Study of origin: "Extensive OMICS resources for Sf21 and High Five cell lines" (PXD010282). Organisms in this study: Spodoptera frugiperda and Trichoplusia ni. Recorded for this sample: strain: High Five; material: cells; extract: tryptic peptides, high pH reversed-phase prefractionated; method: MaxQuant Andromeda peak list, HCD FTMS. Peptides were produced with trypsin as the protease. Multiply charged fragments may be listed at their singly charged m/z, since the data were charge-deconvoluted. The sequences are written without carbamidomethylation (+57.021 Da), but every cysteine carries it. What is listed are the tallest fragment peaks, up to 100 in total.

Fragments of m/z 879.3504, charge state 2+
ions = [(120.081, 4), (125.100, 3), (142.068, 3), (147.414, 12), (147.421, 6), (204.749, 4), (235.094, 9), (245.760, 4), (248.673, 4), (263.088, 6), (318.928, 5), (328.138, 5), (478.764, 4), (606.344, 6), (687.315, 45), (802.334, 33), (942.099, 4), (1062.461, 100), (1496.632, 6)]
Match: MMGGFGDPYDGYYER
Confidence in the match: 0.90
Monoisotopic mass: 1756.6861 Da | Share of listed intensity explained: 75% | Taxon: Trichoplusia ni | Neutral mass: 1756.686 Da | Order not shown by the fragments: G3-D7, P8-Y9, G11-R15
Matched peaks:
687.32,y5
802.33,y6
1062.46,y8
263.09,b2
235.09,a2
120.08,immonium F